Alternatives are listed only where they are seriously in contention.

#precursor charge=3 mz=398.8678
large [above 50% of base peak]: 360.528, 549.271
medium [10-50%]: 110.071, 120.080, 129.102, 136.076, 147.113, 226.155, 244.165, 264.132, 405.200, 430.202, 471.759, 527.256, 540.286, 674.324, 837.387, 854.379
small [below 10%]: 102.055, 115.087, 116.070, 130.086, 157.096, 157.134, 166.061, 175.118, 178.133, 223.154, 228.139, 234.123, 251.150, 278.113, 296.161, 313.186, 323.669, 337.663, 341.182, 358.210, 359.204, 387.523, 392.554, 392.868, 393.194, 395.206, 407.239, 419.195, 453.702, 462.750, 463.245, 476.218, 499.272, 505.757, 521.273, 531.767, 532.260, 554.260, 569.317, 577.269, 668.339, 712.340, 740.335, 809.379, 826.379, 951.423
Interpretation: PSRADFYNPK (99%)
Modified residues: none | Formula: C54H79N15O16 | Precursor error: -1.1 ppm | Intensity explained: 58% | Backbone bonds with an ion: 7 of 9 | Measured neutral mass: 1193.582 Da | Stretches of unproven order: R3-D5
Annotated peaks: 120.080 is imm. F; 129.102 is y_1-H2O; 130.086 is y_1-NH3; 136.076 is imm. Y; 147.113 is y_1; 157.096 is a_2; 226.155 is y_2-H2O; 244.165 is y_2; 264.132 is b_5++; 278.113 is internal YN; 337.663 is b_6++; 341.182 is y_3-NH3; 358.210 is y_3; 392.868 is prec-H2O+++; 393.194 is prec-NH3+++; 395.206 is b_4-NH3; 419.195 is b_7++; 430.202 is internal SRAD; 476.218 is b_8++; 505.757 is y_8++; 521.273 is y_4; 527.256 is b_5; 549.271 is y_9++; 668.339 is y_5; 674.324 is b_6; 837.387 is b_7; 951.423 is b_8

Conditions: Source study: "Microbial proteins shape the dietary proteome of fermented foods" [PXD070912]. Sample details: material: tempeh; extract: SDS lysate, S-Trap tryptic peptides. Protease: trypsin. Instrument used: Orbitrap Exploris 480. Fragmentation used: HCD.